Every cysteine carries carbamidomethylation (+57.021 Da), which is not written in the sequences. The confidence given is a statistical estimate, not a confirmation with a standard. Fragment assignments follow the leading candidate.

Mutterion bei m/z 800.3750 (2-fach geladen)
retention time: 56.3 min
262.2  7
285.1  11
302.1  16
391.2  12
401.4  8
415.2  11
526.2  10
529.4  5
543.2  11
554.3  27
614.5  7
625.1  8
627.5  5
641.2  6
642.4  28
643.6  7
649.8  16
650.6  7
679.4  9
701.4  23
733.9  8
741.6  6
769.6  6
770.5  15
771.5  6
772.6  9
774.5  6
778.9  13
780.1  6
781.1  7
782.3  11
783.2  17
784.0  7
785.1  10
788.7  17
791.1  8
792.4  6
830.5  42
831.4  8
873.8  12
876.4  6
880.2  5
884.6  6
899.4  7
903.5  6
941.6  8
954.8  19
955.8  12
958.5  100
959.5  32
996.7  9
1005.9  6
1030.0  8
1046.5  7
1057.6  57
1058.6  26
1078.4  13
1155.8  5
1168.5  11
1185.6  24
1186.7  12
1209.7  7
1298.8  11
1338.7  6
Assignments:
y7	958.5
y8	1057.6
y6	830.5
y7 M+1	959.5
b5	642.4
y4	554.3
y8 M+1	1058.6
y9	1185.6
y5	701.4
y10(2+)	649.8
b2	302.1
b6	770.5
y9 M+1	1186.7
y3	391.2
b2-17	285.1
y10	1298.8
b3	415.2
b4-17	526.2
y6 M+1	831.4
y7-17	941.6
b7	899.4
b8	1046.5
a5	614.5
y2	262.2
b9	1209.7
b5 M+1	643.6
b6 M+1	771.5
b10	1338.7
y8(2+)	529.4
Candidates: {"WDIQVQEFYESR": "very high"}
Mods: none
Elemental formula: C73H102N18O23
Protein's organism: Trypanosoma brucei
Neutral mass: 1598.735 Da
Residues the ladder does not order: W1-D2, S11-R12

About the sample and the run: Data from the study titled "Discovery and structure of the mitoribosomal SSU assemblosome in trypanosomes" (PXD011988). Sample: Trypanosoma brucei brucei TREU927. Sample details: strain: TREU927; material: affinity-purified mitoribosomal small subunit assembly intermediate. Protein digestion was performed with trypsin. Spectra from LTQ Orbitrap Elite. Fragments were measured at unit resolution, so match them within 0.5 m/z.